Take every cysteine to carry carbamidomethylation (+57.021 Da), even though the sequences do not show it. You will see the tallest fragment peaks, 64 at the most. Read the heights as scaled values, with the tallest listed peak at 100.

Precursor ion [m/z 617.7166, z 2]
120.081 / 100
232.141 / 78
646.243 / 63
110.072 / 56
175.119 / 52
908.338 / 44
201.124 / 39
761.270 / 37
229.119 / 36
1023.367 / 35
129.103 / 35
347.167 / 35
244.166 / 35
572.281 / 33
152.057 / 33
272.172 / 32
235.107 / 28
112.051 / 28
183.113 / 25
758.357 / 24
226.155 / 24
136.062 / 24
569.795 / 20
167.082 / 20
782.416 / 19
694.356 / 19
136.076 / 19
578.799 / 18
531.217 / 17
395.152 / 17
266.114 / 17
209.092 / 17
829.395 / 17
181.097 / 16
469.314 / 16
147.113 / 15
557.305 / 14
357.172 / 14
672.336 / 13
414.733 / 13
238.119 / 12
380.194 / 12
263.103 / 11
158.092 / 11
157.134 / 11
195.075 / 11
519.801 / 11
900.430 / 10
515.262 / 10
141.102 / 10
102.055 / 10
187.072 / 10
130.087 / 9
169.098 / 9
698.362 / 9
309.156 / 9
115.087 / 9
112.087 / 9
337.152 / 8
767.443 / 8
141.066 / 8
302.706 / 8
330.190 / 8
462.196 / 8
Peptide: IDFDDS[Phospho]DDGR
Confidence: 99%
Modifications: phosphorylation on S6
Molecular formula: C46H68N13O25P
Calculated monoisotopic mass: 1233.4187 Da
Mass error: -0.0 ppm
Intensity explained: 43%
Taxon: Neurospora crassa
Neutral mass: 1233.419 Da
Residues whose order the peaks leave open: I1-D2, F3-S6
Fragment assignments: 112.087 [imm(R-NH3)], 120.081 [imm(F)], 158.092 [y1-NH3], 175.119 [y1], 201.124 [a2], 229.119 [b2], 232.141 [y2], 235.107 [int(DF-CO)], 263.103 [int(DF)], 266.114 [y5-H3PO4^2+], 347.167 [y3], 462.196 [y4], 531.217 [y5-H3PO4], 646.243 [y6-H3PO4], 761.270 [y7-H3PO4], 908.338 [y8-H3PO4], 1023.367 [y9-H3PO4]

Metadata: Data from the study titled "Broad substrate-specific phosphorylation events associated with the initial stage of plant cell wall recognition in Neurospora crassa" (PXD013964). The sample under study is from Neurospora crassa. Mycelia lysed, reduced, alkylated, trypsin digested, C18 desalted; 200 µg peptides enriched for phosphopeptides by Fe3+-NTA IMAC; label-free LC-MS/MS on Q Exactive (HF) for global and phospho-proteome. Conditions of this sample: strain: FGSC 2489; genotype: wild type; medium: Vogel's salts, pre-grown on 2% sucrose; treatment: glucomannodextrins; dose: 2 mM; time: 2 minute; extract: IMAC phosphopeptide enrichment. Digest: trypsin.